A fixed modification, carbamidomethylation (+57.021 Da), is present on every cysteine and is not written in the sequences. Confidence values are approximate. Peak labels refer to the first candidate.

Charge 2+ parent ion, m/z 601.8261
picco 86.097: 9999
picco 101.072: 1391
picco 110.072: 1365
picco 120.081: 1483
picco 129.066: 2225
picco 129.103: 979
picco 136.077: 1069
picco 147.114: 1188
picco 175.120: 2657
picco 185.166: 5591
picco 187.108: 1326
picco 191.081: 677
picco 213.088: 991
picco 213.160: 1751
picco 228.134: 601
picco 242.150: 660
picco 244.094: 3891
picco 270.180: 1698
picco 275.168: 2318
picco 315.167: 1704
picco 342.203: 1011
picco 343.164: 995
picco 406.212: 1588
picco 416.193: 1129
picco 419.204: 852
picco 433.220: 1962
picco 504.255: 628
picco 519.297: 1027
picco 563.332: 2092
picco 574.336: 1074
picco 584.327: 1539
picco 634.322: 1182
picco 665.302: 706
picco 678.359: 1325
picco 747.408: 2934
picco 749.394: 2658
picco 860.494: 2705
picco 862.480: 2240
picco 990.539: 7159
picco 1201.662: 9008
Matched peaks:
147.114	y1
275.168	y3
406.212	y4
519.297	y5
634.322	y6
747.408	y7
860.494	y8
129.066	b2
244.094	b3
343.164	b4
129.103	y1-H2O
101.072	a2
315.167	a4
342.203	ILD internal
86.097	imm. L/I
Possible sequences:
1. GADVILDIMGAK	99%
Modified residues: none; Formula: C52H91N13O17S; Calculated mass: 1201.6377 Da; Mass error: -0.0 ppm; Taxon: Streptomyces rimosus; Precursor neutral mass: 1201.638 Da

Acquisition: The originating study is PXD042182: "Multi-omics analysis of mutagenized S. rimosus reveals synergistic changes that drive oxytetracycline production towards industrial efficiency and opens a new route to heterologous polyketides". The sample was sourced from Streptomyces rimosus subsp. rimosus. Recorded for this sample: material: cells. The peptides come from proteins digested with trypsin. Instrument for these spectra: Q Exactive HF. Where isotope peaks gave a fragment's charge, it was converted to its singly charged m/z.